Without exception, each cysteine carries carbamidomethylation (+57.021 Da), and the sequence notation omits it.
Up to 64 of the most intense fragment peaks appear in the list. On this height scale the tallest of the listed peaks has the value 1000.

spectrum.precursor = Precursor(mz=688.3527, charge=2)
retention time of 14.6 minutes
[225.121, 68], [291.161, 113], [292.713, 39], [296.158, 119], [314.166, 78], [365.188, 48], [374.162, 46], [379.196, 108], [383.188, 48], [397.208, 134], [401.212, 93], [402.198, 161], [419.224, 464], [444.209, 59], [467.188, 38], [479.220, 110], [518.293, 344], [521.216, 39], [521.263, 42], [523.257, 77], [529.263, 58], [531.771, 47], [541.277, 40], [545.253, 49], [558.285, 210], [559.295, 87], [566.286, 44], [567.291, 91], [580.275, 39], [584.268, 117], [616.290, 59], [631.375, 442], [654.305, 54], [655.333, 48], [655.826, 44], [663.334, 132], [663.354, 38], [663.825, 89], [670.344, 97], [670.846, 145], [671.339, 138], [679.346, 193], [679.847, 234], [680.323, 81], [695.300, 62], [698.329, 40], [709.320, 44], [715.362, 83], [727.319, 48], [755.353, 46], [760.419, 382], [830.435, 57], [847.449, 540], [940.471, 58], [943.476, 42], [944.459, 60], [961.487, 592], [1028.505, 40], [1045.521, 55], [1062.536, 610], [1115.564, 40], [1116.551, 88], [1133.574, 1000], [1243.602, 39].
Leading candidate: E[Methyl]VATNSELVQSGK (fairly confident, 90%)
Mods: methylation on E1 | Calculated mass: 1374.6991 Da | Bonds covered: 9 of 12 | Observed mass: 1374.691 Da | Residues the ladder does not order: E1-V2, S11-K13
Assigned peaks:
[225.121, 68] b2-H2O, [291.161, 113] y3, [292.713, 39] ?, [296.158, 119] b3-H2O, [314.166, 78] b3, [365.188, 48] ?, [374.162, 46] ?, [379.196, 108] ?, [383.188, 48] ?, [397.208, 134] b4-H2O, [401.212, 93] y4-H2O, [402.198, 161] y4-NH3, [419.224, 464] y4, [444.209, 59] int(NSEL), [467.188, 38] ?, [479.220, 110] ?, [518.293, 344] y5, [521.216, 39] ?, [521.263, 42] ?, [523.257, 77] y10-NH3++, [529.263, 58] b5, [531.771, 47] y10++, [541.277, 40] ?, [545.253, 49] ?, [558.285, 210] y11-H2O++, [559.295, 87] ?, [566.286, 44] ?, [567.291, 91] y11++, [580.275, 39] ?, [584.268, 117] ?, [616.290, 59] b6, [631.375, 442] y6, [654.305, 54] ?, [655.333, 48] ?, [655.826, 44] ?, [663.334, 132] ?, [663.354, 38] ?, [663.825, 89] ?, [670.344, 97] ?, [670.846, 145] ?, [671.339, 138] ?, [679.346, 193] parent-H2O++, [679.847, 234] parent-NH3++, [680.323, 81] ?, [695.300, 62] ?, [698.329, 40] ?, [709.320, 44] ?, [715.362, 83] ?, [727.319, 48] b7-H2O, [755.353, 46] ?, [760.419, 382] y7, [830.435, 57] y8-NH3, [847.449, 540] y8, [940.471, 58] b9-NH3, [943.476, 42] y9-H2O, [944.459, 60] y9-NH3, [961.487, 592] y9, [1028.505, 40] ?, [1045.521, 55] y10-NH3, [1062.536, 610] y10, [1115.564, 40] y11-H2O, [1116.551, 88] y11-NH3, [1133.574, 1000] y11, [1243.602, 39] ?.

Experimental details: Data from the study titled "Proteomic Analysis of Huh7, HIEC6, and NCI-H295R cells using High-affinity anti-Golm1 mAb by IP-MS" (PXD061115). The analysed material came from Homo sapiens. The sample: strain: HIEC-6; treatment: anti-Golm1 (GP73) antibody pull-down; extract: immunoprecipitation. Enzyme used for proteolysis: trypsin. Mass spectrometer: Bruker Daltonics timsTOF series.